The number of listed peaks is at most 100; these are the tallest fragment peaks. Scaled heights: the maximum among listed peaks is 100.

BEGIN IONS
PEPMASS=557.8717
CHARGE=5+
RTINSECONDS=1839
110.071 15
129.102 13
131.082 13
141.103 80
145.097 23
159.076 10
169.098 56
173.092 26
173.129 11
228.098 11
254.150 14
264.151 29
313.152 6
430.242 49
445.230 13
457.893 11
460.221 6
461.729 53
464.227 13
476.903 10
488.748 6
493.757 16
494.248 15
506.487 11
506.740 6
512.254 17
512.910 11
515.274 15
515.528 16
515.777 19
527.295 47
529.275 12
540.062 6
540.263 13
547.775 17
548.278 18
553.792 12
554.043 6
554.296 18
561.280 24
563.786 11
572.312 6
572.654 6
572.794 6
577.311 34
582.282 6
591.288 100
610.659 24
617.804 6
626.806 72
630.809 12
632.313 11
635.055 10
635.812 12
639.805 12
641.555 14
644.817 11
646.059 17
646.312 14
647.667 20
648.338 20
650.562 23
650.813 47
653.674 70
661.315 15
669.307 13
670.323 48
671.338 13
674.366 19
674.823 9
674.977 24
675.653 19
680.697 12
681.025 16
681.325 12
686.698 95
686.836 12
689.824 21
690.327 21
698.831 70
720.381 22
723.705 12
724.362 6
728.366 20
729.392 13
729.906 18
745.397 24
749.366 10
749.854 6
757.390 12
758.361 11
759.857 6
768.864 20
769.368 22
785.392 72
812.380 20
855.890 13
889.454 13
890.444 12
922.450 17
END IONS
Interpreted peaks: 591.288 y13²⁺; 141.103 a2; 626.806 y14²⁺; 785.392 y9; 698.831 y16²⁺; 169.098 b2; 461.729 y10²⁺; 430.242 y4; 670.323 y15²⁺; 527.295 y5; 577.311 internal-PQTHL; 264.151 y5²⁺; 173.092 internal-AT; 745.397 b7; 561.280 internal-PPQTH; 145.097 internal-AT-CO; 769.368 y18-H2O²⁺+i; 690.327 y16-NH3²⁺; 689.824 y16-H2O²⁺; 812.380 y19-H2O²⁺; 728.366 y8; 768.864 y18-H2O²⁺; 674.366 internal-PPQTHL; 548.278 y12²⁺+i; 512.254 y11²⁺; 547.775 y12²⁺; 922.450 y10; 493.757 b10²⁺; 110.071 imm(H); 661.315 y15-H2O²⁺; 464.227 internal-PQTH; 855.890 y20-H2O²⁺; 131.082 internal-AS-CO; 529.275 b11²⁺; 635.812 b14-H2O²⁺; 686.836 b15-NH3²⁺; 644.817 b14²⁺; 758.361 b17-H2O²⁺; 563.786 b12-H2O²⁺; 632.313 b6; 159.076 internal-AS; 313.152 internal-PSGA; 617.804 y14-H2O²⁺; 582.282 y13-H2O²⁺; 572.794 b12²⁺
Match: APPQTHLPSGASSGTGSASATHGGGSPPGTR
Probability correct: 99%
Elemental formula: C114H181N39O43
Monoisotopic mass: 2784.3175 Da
Intensity explained: 58%
Protein: Large proline-rich protein BAG6 (BAG6, P46379)
Protein positions: 88-118
Taxon: Homo sapiens
Order not fixed by the main ion series: A1-P2, P3-H6, P8-G10, S13-G14, G24-S26, P28-R31

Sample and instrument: The sample under study is from Homo sapiens. The peptides result from digestion with trypsin. Fragmentation mode: HCD.